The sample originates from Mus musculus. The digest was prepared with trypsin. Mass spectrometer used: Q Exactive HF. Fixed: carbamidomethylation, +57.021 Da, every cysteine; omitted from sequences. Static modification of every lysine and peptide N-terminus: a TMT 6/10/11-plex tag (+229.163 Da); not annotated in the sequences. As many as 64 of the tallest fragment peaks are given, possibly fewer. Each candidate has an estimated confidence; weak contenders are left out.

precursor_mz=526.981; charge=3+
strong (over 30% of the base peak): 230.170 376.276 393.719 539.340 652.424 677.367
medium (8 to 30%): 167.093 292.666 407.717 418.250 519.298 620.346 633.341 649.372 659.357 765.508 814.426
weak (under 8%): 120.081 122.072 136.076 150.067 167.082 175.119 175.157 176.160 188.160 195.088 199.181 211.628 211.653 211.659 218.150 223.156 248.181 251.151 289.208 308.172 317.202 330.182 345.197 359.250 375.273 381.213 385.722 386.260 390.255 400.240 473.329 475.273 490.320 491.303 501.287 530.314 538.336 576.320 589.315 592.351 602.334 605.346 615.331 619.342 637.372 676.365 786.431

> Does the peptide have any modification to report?
No modifications to list.

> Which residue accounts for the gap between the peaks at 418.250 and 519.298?
A gap of 101.048 fits threonine (T), residue mass 101.048.

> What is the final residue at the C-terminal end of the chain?
Lysine, symbol K.

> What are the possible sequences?
STTTGHLIYK
Confidence: 99%

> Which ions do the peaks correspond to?
376.276 [y1]; 539.340 [y2]; 652.424 [y3]; 765.508 [y4]; 317.202 [b1]; 418.250 [b2]; 519.298 [b3]; 620.346 [b4]; 677.367 [b5]; 814.426 [b6]; 407.717 [b6 2+]; 602.334 [b9 2+]; 359.250 [y1-NH3]; 400.240 [b2-H2O]; 501.287 [b3-H2O]; 659.357 [b5-H2O]; 289.208 [a1]; 390.255 [a2]; 491.303 [a3]; 592.351 [a4]; 649.372 [a5]; 786.431 [a6]; 167.093 [internal-GH-CO]; 195.088 [internal-GH]; 223.156 [internal-HL-CO]; 251.151 [internal-HL]; 308.172 [internal-GHL]; 136.076 [immonium Y]; 230.170 [tag ion]

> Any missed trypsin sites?
No, none.